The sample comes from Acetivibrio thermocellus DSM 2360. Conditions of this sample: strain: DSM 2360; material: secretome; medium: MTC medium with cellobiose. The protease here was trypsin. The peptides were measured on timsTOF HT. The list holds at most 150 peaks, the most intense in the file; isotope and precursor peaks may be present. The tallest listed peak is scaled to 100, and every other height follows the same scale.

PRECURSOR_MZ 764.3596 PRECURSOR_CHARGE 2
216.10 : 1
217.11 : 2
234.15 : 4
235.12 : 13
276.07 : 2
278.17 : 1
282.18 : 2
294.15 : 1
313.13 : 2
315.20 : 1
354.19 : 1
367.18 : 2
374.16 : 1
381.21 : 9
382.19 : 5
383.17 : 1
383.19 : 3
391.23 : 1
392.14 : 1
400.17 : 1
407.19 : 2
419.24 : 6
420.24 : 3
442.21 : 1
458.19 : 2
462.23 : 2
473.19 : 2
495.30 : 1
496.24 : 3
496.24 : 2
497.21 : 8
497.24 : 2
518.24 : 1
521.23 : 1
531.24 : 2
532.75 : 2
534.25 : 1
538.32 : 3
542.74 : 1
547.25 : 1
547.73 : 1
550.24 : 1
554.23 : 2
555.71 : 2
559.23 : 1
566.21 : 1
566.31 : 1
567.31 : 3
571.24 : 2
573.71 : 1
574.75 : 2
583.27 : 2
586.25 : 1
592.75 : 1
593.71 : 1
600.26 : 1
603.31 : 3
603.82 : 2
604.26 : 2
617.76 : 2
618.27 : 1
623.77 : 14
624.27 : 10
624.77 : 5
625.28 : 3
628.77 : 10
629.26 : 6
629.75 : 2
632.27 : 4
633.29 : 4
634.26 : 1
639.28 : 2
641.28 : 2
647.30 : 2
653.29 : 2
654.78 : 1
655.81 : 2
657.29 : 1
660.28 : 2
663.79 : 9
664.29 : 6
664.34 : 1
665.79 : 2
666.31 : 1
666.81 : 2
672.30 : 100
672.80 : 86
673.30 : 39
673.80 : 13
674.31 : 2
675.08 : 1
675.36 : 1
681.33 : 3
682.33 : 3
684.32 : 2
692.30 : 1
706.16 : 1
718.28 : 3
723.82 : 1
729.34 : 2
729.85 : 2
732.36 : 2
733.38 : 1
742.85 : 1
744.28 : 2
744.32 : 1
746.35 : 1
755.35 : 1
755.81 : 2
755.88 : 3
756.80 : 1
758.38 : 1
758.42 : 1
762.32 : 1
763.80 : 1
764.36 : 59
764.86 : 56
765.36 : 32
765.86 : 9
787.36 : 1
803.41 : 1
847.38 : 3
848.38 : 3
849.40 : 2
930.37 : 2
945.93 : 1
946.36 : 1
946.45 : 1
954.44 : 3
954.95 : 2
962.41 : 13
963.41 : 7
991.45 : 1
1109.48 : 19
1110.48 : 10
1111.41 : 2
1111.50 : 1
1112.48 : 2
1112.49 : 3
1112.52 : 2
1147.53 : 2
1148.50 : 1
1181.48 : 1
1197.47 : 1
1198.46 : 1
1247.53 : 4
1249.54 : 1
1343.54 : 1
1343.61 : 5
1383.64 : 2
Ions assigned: 234.15: y2, 381.21: y3, 496.24: y4, 583.27: y5, 684.32: y6, 847.38: y7, 962.41: y8, 1109.48: y9, 623.77: y10^2, 672.30: y11^2, 282.18: b3, 419.24: b4, 566.31: b5, 681.33: b6, 666.31: y6-18, 663.79: y11-17^2, 755.35: precursor-18^2, 764.36: precursor^2, 235.12: PH internal, 382.19: PHF internal, 497.21: PHFD internal, 420.24: b4 iso1, 497.24: y4 iso1, 624.27: y10^2 iso1, 624.77: y10^2 iso2, 664.29: y11-17^2 iso1, 672.80: y11^2 iso1, 673.30: y11^2 iso2, 673.80: y11^2 iso3, 764.86: precursor^2 iso1, 765.36: precursor^2 iso2, 765.86: precursor^2 iso3, 848.38: y7 iso1, 963.41: y8 iso1, 1110.48: y9 iso1
Sequence: ALPHFDYTSDFSK
Match probability: 0.99
PTMs: none
Elemental formula: C71H98N16O22
Share of listed intensity explained: 72%
Backbone bonds with an ion: 10 of 12
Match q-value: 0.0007
Organism: Acetivibrio thermocellus
Measured neutral mass: 1526.705 Da